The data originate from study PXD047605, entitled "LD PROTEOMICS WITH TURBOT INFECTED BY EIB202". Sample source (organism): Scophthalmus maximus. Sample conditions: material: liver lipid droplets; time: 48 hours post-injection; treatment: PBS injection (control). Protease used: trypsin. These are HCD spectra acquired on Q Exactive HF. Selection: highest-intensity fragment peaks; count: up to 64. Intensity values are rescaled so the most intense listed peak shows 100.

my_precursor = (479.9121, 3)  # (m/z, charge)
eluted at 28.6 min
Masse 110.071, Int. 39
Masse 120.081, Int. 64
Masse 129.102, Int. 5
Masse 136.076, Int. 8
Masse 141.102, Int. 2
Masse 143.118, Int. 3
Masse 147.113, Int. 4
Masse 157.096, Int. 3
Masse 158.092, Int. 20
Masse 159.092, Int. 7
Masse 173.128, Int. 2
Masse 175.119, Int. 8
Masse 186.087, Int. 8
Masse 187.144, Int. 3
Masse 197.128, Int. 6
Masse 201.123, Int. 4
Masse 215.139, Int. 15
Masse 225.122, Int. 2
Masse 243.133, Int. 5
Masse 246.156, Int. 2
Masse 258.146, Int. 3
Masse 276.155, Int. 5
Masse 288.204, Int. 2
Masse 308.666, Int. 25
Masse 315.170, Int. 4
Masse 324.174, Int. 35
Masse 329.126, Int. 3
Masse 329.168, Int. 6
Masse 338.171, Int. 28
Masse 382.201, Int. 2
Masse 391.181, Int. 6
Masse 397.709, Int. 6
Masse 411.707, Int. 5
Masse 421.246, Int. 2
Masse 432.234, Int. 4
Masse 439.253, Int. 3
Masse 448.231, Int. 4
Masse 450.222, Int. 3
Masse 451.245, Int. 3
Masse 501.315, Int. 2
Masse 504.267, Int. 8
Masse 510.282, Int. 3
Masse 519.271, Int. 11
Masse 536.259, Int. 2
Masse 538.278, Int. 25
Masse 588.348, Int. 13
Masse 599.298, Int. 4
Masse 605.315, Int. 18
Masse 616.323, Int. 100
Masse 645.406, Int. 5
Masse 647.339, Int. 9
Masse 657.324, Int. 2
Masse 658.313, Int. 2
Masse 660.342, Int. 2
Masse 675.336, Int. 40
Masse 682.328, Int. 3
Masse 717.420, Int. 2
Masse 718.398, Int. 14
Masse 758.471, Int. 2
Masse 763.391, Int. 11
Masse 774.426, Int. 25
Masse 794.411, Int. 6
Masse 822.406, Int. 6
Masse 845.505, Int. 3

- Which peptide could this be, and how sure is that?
  RFFSHFPAC[Carbamidomethyl]LR - 99%

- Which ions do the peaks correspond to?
  110.071: Imm-H | 120.081: Imm-F | 158.092: y1-NH3 | 175.119: y1 | 288.204: y2 | 308.666: y5++ | 329.126: int PAC[Carbamidomethyl] | 329.168: b5-H2O++ | 338.171: b5++ | 382.201: y6++ | 411.707: b6++ | 448.231: y3 | 451.245: b3 | 510.282: a4 | 519.271: y4 | 538.278: b4 | 599.298: y5-NH3 | 616.323: y5 | 647.339: a5 | 657.324: b5-H2O | 658.313: b5-NH3 | 675.336: b5 | 763.391: y6 | 794.411: a6 | 822.406: b6